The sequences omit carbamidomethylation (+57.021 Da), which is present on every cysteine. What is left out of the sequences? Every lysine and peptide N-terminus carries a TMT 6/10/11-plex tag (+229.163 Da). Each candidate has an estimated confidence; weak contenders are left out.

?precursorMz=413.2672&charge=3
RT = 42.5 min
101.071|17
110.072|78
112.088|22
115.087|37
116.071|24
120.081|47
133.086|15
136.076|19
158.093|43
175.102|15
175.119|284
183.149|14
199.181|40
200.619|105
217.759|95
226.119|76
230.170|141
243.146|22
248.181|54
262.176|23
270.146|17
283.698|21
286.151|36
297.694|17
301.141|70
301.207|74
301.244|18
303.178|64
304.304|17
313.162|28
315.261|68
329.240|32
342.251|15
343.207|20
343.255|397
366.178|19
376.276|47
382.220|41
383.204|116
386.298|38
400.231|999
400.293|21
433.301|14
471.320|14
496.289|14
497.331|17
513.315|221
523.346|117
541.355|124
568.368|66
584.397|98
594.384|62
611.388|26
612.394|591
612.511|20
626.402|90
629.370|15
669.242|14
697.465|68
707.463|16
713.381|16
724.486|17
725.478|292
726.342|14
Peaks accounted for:
175.119 → y1 +R
303.178 → y2 +Q
400.231 → y3 +P
200.619 → y3++
513.315 → y4 +I
626.402 → y5 +I
343.255 → b1 +L
541.355 → b3 +PT
612.394 → b4 +A
725.478 → b5 +I
158.093 → y1-NH3
286.151 → y2-NH3
382.220 → y3-H2O
383.204 → y3-NH3
496.289 → y4-NH3
523.346 → b3-H2O
594.384 → b4-H2O
707.463 → b5-H2O
315.261 → a1
584.397 → a4
226.119 → internal PQ
270.146 → internal PTA
101.071 → Imm-Q
112.088 → Imm-R-NH3
230.170 → cleaved tag
Shortlist: {"LPTAIIPQR": "firm, 99%"}
PTMs: only the fixed ones
Theoretical neutral mass: 1236.7757 Da
Error: +3.3 ppm
Explained intensity: 77%
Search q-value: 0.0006
Observed mass: 1236.780 Da

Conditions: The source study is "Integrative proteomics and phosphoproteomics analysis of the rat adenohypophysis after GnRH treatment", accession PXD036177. Sampled organism(s): Rattus norvegicus. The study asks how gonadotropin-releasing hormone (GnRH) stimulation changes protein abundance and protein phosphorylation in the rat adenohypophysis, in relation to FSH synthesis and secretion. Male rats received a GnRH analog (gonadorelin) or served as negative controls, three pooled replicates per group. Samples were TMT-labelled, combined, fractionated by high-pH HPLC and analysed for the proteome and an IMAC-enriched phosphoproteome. Sample details: material: adenohypophysis; multiplexed conditions: negative control and GnRH (gonadorelin) treated. The digestion used trypsin. Instrument = Q Exactive HF; fragmentation = HCD.